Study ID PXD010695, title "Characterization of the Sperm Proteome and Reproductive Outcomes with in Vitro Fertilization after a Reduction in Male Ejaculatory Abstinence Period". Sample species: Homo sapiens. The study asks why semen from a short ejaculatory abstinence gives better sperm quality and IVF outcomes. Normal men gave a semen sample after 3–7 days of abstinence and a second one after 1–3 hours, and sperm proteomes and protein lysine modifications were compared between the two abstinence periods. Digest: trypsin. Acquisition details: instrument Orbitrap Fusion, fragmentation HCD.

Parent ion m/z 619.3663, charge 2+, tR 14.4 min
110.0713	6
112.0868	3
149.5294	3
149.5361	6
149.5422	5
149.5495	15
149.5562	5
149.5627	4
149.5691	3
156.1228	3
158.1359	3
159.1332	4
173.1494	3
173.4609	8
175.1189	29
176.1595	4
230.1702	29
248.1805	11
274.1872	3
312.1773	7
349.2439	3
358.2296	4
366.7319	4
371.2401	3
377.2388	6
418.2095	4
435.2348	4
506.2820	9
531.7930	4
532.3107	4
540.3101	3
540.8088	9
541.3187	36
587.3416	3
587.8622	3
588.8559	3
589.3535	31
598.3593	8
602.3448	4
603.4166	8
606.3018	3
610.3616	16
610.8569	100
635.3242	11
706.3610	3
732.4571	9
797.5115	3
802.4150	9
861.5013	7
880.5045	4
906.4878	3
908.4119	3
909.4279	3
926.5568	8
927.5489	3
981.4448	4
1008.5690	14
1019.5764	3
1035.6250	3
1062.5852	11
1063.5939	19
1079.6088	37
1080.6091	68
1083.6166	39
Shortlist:
1) [+229.1629]-QAVGLVEHR (low)
Precursor neutral mass: 1236.718 Da
Ions assigned: [(610.8569, "precursor-NH3++"), (230.1702, "intact tag"), (175.1189, "y1+"), (610.3616, "precursor-H2O++"), (926.5568, "b7+"), (312.1773, "y2+"), (110.0713, "immonium H"), (358.2296, "b1+"), (532.3107, "b8++"), (880.5045, "y8+"), (797.5115, "b6+"), (112.0868, "immonium R-NH3")]